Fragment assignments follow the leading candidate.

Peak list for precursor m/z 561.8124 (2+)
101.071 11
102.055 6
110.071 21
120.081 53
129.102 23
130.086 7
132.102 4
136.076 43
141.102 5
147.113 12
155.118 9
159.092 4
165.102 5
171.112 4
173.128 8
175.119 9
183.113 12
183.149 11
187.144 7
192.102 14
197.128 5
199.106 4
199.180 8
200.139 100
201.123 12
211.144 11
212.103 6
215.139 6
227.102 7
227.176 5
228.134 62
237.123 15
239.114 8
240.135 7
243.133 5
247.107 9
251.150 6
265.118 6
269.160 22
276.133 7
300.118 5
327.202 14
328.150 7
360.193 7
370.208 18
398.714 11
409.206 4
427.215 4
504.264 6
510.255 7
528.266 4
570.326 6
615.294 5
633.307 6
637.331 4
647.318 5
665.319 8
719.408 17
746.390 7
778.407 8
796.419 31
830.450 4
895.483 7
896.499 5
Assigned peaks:
- imm. E, 102.055
- imm. H, 110.071
- y1, 132.102
- a2, 200.139
- b2, 228.134
- y2-H2O, 251.150
- y2, 269.160
- b3, 327.202
- PET internal, 328.150
- y3, 370.208
- y7++, 398.714
- VPET internal, 427.215
- PETVT internal, 528.266
- y5, 570.326
- y7-H2O, 778.407
- y7, 796.419
- y8, 895.483
Rank 1: NIVPETVTHL
How sure: 0.99
Other contenders: none
Calculated mass: 1121.6081 Da
Mass error: +1.9 ppm
Bond coverage: 6 of 9
Species: Drosophila melanogaster
Specificity: one end was not made by the enzyme
Order not fixed by the main ion series: N1-I2, P4-E5, T6-V7

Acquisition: Organism: Drosophila melanogaster. The digest was prepared with trypsin. Instrument: Q Exactive, HCD.